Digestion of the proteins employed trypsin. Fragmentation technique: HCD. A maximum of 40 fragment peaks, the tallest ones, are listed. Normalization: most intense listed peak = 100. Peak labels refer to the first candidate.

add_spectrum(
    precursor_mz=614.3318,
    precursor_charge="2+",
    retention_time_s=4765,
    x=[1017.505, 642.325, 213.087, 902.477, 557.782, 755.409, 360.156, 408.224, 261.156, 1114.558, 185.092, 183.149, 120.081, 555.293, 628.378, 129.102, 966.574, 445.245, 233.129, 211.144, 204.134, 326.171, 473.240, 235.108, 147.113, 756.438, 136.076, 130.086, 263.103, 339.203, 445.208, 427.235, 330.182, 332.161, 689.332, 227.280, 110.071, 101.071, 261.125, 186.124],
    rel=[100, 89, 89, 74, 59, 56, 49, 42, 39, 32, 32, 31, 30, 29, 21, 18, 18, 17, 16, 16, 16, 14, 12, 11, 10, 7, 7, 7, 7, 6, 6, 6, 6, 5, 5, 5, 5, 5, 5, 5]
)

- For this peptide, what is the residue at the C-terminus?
  Lysine, i.e. K.

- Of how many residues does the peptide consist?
  11 amino acid residues.

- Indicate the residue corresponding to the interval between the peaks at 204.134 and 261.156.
  Taking the difference yields 57.022, in agreement with glycine (G), residue mass 57.021.

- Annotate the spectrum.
  120.081 → immonium F
129.102 → y1-H2O
130.086 → y1-NH3
147.113 → y1
183.149 → a2
185.092 → int(PD-CO)
186.124 → y2-H2O
204.134 → y2
211.144 → b2
213.087 → int(PD)
235.108 → int(SF)
261.156 → y3
263.103 → int(DF)
326.171 → b3
360.156 → int(PDF)
408.224 → y4
445.245 → a4
473.240 → b4
555.293 → y5
557.782 → y10²⁺
642.325 → y6
755.409 → y7
902.477 → y8
1017.505 → y9
1114.558 → y10

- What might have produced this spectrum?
  LPDFLSFFGGK - 0.90